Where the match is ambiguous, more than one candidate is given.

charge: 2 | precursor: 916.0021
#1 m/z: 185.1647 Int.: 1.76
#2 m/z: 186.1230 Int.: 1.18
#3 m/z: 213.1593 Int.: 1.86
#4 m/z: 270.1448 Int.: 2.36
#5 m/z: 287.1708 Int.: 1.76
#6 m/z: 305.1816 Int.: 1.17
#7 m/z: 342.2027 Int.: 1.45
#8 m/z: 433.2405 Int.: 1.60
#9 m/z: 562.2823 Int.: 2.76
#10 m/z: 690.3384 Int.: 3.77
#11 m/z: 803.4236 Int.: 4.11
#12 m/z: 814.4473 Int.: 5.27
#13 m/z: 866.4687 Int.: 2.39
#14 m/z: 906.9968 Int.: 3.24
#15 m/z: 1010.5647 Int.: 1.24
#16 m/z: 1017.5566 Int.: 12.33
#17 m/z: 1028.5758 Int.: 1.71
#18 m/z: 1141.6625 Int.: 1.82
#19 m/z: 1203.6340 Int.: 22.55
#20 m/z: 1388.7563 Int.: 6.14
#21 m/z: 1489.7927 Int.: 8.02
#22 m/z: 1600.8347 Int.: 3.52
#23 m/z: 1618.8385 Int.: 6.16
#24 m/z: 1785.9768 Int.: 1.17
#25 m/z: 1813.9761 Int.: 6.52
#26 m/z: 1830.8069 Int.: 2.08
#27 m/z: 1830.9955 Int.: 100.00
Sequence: VLETK(cam)WTLLQEQGTK
Estimated probability: 90%
Close rivals: nothing close
Elemental formula: C82H135N21O26 | Calculated monoisotopic mass: 1829.9887 Da | Share of listed intensity explained: 94% | Cleavages seen: 11 of 14 | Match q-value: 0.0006 | Source protein: Keratin, type II cytoskeletal 6A (KRT6A, P02538) | Position in protein: 190-204 | Species: Homo sapiens | Observed mass: 1829.990 Da
Interpreted peaks:
185.1647	a(2)
213.1593	b(2)
287.1708	y(3)-H2O
305.1816	y(3)
342.2027	b(3)
433.2405	y(4)
562.2823	y(5)
690.3384	y(6)
803.4236	y(7)
814.4473	b(6)
866.4687	y(14)^2+
906.9968	precursor-H2O^2+
1010.5647	b(8)-H2O
1017.5566	y(9)
1028.5758	b(8)
1141.6625	b(9)
1203.6340	y(10)
1388.7563	y(11)
1489.7927	y(12)
1600.8347	y(13)-H2O
1618.8385	y(13)
1830.9955	precursor

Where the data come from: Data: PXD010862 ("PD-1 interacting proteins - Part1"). Organism: Mus musculus. Experimental condition: material: CD4+ effector T cells; extract: Strep-Tactin affinity purification of PD-1 complexes. The proteins had been digested by trypsin. The mass spectrometer was Orbitrap Fusion Lumos. Multiply charged fragments may be listed at their singly charged m/z, since the data were charge-deconvoluted.